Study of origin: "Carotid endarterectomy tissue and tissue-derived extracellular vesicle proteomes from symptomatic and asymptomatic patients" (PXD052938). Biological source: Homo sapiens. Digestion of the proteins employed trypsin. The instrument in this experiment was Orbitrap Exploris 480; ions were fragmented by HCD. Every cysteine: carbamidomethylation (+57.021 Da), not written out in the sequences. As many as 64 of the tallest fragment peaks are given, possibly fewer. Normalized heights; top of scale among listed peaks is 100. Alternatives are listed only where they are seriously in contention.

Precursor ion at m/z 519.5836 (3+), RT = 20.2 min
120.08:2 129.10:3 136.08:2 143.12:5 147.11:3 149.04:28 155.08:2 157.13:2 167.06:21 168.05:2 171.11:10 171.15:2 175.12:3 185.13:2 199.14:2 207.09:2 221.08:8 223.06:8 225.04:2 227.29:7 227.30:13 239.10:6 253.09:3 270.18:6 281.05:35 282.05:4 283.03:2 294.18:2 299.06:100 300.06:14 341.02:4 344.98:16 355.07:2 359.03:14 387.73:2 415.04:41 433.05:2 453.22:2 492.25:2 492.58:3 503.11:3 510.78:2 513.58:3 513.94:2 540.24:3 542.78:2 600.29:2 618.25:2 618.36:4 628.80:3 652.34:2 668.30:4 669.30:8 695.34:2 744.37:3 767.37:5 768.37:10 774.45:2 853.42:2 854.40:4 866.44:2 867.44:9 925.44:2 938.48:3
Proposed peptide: QATGDYM(ox)GVSLRDK
Assignment confidence: strong
Could also be: none found
PTMs: oxidation on M7 | Matched intensity: 7% | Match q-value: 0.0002 | Taxon: Homo sapiens | Precursor neutral mass: 1555.729 Da | Order not fixed by the main ion series: Q1-A2, Y6-M7, G8-V9, S10-D13
Peak annotations:
mz,ion
129.10,y1-H2O
136.08,imm(Y)
147.11,y1
387.73,y7++
453.22,y12+++
510.78,y9-CH4SO++
513.58,parent-H2O+++
542.78,y9++
600.29,y10++
618.25,b6-H2O
618.36,y5
628.80,y11++
774.45,y7
Likely co-fragmented peptide: VAVVQYSDR [z=2] - b2 171.11, y1 175.12, b3 270.18, y4 540.24, y5 668.30, y6 767.37, y7 866.44